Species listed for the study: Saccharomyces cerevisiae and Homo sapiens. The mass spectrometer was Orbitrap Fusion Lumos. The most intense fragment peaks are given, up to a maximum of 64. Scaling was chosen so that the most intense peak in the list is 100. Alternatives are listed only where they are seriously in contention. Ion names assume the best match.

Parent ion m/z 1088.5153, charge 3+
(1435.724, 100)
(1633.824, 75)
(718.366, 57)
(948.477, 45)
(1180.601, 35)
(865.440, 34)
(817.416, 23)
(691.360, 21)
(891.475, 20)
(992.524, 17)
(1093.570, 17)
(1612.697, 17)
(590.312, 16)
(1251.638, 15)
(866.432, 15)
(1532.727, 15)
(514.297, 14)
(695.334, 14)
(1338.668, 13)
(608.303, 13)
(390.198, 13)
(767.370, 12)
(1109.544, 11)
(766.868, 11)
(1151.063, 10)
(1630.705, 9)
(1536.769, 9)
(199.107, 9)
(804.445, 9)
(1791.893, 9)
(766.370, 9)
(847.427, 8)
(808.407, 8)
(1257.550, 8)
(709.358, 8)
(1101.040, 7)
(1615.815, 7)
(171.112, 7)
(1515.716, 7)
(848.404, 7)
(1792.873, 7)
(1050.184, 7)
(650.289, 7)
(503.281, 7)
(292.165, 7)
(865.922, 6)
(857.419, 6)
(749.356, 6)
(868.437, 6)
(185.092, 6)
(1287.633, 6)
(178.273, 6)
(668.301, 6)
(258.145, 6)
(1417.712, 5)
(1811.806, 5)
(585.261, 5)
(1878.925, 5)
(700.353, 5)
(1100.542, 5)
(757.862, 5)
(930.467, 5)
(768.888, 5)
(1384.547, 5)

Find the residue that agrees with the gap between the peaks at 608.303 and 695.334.
Between the peaks lies a gap of 87.031, matching serine (S), for which the residue mass is 87.032.

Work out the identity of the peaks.
y3 +NEK (390.198); y4 +L (503.281); y5 +S (590.312); y6 +T (691.360); y7 +L (804.445); y8 +S (891.475); y9 +T (992.524); y10 +T (1093.570); y11 +S (1180.601); y12 +A (1251.638); y13 +S (1338.668); y14 +P (1435.724); y14(2+) (718.366); y15 +T (1536.769); y15(2+) (768.888); y16 +P (1633.824); y16(2+) (817.416); y18 +GT (1791.893); y19 +S (1878.925); y22(2+) +PNQ (1109.544); b5 (608.303); b6 +S (695.334); b7 +A (766.370); b8 +V (865.440); b11 +T(+79.97)PN (1257.550); b15 (1630.705); y2-H2O (258.145); y14-H2O (1417.712); y14-H2O(2+) (709.358); y16-H2O (1615.815); y16-H2O(2+) (808.407); y22-H2O(2+) (1100.542); y23-H3PO4(2+) (1151.063); b8-H2O (847.427); b9-H3PO4 (948.477); b12-H3PO4 (1287.633); b15-H3PO4 (1532.727); b15-H2O (1612.697); b15-H3PO4(2+) (766.868); b17-H3PO4(2+) (865.922); internal AV (171.112); internal PS (185.092); internal TP (199.107); internal YK (292.165); internal PNQSGT (585.261); b15-H3PO4(2+)+i (767.370); b8+i (866.432); y22-H2O(2+)+i (1101.040); y18+i (1792.873)

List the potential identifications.
1. STYKQSAVT(+79.97)PNQSGTPTPSASTTSLTSLNEK, high

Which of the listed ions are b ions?
b5, b6, b7, b8, b11 and b15.

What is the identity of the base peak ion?
It is y14 at m/z 1435.724: the last 14 residues (PSASTTSLTSLNEK), charge 1+.